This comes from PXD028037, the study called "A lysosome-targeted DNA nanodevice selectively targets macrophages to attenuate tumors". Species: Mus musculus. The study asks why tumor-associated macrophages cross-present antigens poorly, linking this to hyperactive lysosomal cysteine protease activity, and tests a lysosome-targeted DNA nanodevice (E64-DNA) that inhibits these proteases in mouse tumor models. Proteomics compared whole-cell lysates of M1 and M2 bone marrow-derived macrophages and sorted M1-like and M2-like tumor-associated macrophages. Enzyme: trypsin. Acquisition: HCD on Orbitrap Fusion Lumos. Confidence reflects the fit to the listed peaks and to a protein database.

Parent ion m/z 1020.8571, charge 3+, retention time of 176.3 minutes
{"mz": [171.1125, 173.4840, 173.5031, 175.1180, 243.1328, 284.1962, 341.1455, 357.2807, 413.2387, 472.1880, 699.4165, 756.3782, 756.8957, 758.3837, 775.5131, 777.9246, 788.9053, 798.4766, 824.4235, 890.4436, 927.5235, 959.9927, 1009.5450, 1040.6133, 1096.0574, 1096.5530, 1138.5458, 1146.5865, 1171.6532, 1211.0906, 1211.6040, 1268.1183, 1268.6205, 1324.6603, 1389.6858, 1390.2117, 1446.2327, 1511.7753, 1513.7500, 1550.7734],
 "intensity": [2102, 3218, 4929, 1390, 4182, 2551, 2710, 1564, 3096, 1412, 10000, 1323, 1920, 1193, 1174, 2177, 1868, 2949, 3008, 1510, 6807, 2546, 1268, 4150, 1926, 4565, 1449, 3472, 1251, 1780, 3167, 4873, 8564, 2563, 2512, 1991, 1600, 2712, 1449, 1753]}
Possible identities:
#1 GILEINETSSVLEAAPDQMIEVPNSIIR + a sodium ion in place of a proton (+21.982 Da) (site open) (probable)
Protein: Interferon-activable protein 204 (Ifi204, P0DOV2)
Precursor neutral mass: 3059.549 Da
Ion assignments:
175.1180 → y1+
699.4165 → y6+
798.4766 → y7+
927.5235 → y8+
1040.6133 → y9+
1171.6532 → y10+
1511.7753 → y13+
1096.0574 → y20++
1146.5865 → y21++
1211.0906 → y22++
1268.1183 → y23++
1324.6603 → y24++
171.1125 → b2+
284.1962 → b3+
413.2387 → b4+
1389.6858 → b13-H2O+
243.1328 → int(LE)
341.1455 → int(PDQ)
472.1880 → int(PDQM)
1096.5530 → y20++ isotope
1268.6205 → y23++ isotope